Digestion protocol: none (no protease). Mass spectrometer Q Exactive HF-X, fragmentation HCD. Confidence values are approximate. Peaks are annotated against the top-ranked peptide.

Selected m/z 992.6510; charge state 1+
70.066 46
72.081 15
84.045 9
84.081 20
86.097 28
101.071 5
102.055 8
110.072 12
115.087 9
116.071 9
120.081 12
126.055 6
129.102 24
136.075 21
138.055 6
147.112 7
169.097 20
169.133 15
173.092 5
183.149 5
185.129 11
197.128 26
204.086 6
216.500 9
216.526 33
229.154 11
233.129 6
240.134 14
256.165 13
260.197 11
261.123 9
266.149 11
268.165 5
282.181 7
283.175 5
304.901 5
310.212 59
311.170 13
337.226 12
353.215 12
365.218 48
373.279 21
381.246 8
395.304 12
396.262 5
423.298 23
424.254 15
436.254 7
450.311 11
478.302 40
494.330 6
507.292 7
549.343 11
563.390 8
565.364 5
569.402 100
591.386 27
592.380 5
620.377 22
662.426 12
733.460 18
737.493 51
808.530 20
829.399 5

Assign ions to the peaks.
147.11 (y1 +K), 260.20 (y2 +L), 373.28 (y3 +L), 569.40 (y5 +PV), 737.49 (y7 +PA), 808.53 (y8 +A), 185.13 (b2 +IA), 256.17 (b3 +A), 353.22 (b4 +P), 424.25 (b5 +A), 620.38 (b7 +PV), 733.46 (b8 +L), 129.10 (y1-H2O), 396.26 (a5), 592.38 (a7), 240.13 (int(AAP)), 266.15 (int(PAP)), 268.17 (int(APV)), 310.21 (int(PVL)), 311.17 (int(AAPA)), 365.22 (int(PAPV)), 381.25 (int(APVL)), 423.30 (int(PVLL)), 478.30 (int(PAPVL)), 591.39 (int(PAPVLL)), 70.07 (P immonium), 72.08 (V immonium), 84.08 (K-NH3 immonium), 86.10 (L/I immonium)

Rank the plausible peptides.
IAAPAPVLLK (confidence 0.99)